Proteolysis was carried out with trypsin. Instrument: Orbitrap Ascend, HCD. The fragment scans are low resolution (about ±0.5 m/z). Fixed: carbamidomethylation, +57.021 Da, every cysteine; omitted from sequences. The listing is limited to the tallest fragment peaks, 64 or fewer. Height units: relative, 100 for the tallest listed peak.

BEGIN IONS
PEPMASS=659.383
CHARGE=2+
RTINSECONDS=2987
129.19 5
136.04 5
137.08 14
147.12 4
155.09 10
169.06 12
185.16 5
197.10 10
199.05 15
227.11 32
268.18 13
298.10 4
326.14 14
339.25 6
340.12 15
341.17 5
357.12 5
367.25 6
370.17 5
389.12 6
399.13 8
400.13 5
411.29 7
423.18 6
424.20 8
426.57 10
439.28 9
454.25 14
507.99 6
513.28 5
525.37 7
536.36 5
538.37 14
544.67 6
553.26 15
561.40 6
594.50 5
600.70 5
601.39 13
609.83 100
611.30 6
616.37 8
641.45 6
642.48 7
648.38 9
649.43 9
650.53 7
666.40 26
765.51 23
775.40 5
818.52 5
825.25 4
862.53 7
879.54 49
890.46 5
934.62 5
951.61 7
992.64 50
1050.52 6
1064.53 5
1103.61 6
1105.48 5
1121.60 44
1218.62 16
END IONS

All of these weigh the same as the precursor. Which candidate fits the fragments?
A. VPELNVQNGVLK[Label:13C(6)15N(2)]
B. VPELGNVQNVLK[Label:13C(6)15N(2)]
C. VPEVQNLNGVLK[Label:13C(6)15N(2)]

A: VPELNVQNGVLK[Label:13C(6)15N(2)]. How many b and y ions match? 19 for A, 15 for B and 16 for C.

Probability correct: 0.99
Annotated peaks: y1 = 155.09, y2 = 268.18, y3 = 367.25, y4 = 424.20, y5 = 538.37, y6 = 666.40, y7 = 765.51, y8 = 879.54, y9 = 992.64, y10 = 1121.60, y10 2+ = 561.40, y11 = 1218.62, y11 2+ = 609.83, b2 = 197.10, b3 = 326.14, b4 = 439.28, b5 = 553.26, b9 = 951.61, b10 = 1050.52, y1-H2O = 137.08, y6-H2O = 648.38, y6-NH3 = 649.43, y8-NH3 = 862.53, y10-H2O = 1103.61, b5-NH3 = 536.36, a2 = 169.06, a3 = 298.10, a4 = 411.29, a5 = 525.37